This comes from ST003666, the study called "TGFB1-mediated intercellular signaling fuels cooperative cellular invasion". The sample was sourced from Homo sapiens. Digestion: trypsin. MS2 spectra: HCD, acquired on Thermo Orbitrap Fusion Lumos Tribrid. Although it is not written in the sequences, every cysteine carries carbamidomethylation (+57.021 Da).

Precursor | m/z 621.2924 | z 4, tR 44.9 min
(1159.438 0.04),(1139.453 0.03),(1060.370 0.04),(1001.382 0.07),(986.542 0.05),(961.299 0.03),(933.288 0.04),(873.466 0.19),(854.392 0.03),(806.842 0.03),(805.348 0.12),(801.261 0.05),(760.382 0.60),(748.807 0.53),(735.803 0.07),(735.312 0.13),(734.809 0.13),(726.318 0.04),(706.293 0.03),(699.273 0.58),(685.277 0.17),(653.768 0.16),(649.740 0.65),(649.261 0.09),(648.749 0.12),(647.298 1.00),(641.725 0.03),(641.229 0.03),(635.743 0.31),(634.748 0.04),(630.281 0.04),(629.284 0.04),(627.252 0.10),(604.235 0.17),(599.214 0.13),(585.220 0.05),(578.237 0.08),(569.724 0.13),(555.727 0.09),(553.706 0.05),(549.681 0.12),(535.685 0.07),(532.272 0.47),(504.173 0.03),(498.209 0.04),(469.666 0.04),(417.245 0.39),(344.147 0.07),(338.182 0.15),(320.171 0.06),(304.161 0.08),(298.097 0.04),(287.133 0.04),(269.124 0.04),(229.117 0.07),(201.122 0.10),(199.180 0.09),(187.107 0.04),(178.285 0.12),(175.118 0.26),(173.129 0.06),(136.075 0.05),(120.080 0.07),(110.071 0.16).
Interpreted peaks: y_1+ (175.118); y_2+ (304.161); y_3+ (417.245); y_4+ (532.272); y_5+ (647.298); y_6+ (760.382); y_7+ (873.466); y_8+ (986.542); b_2+ (201.122); b_3+ (338.182); b_4+ (498.209); b_5+ (627.252); b_6+ (726.318); b_8+ (1001.382); b_9++ (569.724); b_10++ (649.740); b_11++ (699.273); b_12++ (748.807); b_13++ (805.348); y_2-NH3+ (287.133); y_5-H2O+ (629.284); b_3-H2O+ (320.171); a_2+ (173.129); int EV (229.117); int HC (298.097); int LDD (344.147); int EVCD (504.173); H immonium (110.071)
Possible peptides:
1. SIHCEVCDHCVVLLLDDLER	confident
Molecular formula: C103H168N30O35S3; Theoretical neutral mass: 2481.1451 Da; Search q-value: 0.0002; From protein: Laminin subunit alpha-5 (LAMA5, O15230); Taxon: Homo sapiens; Precursor neutral mass: 2481.140 Da